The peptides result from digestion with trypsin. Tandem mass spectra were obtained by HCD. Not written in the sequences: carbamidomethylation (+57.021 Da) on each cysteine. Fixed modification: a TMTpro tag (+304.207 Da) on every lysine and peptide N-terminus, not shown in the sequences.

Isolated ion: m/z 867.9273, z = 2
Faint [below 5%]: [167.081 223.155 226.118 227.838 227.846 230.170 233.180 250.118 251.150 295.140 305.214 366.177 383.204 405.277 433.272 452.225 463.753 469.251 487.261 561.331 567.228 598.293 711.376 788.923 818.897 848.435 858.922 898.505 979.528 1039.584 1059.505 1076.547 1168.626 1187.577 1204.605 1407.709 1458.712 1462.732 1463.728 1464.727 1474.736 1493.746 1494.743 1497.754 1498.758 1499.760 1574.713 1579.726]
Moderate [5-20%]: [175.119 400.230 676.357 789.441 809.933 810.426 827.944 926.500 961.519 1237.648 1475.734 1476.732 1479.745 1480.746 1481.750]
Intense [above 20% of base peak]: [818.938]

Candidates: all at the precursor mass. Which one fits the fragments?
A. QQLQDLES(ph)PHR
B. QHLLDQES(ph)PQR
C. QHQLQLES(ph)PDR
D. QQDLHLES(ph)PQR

The answer is QQDLHLES(ph)PQR, option D. Match counts for b and y ions: 3 for A, 6 for B, 2 for C and 12 for D.

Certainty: almost certain
Fragment ions: 175.119 [y1] | 223.155 [internal-LH-CO] | 226.118 [internal-PQ] | 251.150 [internal-LH] | 305.214 [whole tag] | 366.177 [internal-DLH] | 383.204 [y3-NH3] | 400.230 [y3] | 405.277 [a1] | 433.272 [b1] | 463.753 [b5 2+] | 469.251 [y4-H3PO4] | 561.331 [b2] | 567.228 [y4] | 598.293 [y5-H3PO4] | 676.357 [b3] | 711.376 [y6-H3PO4] | 789.441 [b4] | 818.938 [p-H3PO4 2+] | 848.435 [y7-H3PO4] | 858.922 [p-H2O 2+] | 898.505 [a5] | 926.500 [b5] | 961.519 [y8-H3PO4] | 1039.584 [b6] | 1059.505 [y8] | 1076.547 [y9-H3PO4] | 1168.626 [b7] | 1204.605 [y10-H3PO4] | 1237.648 [b8-H3PO4]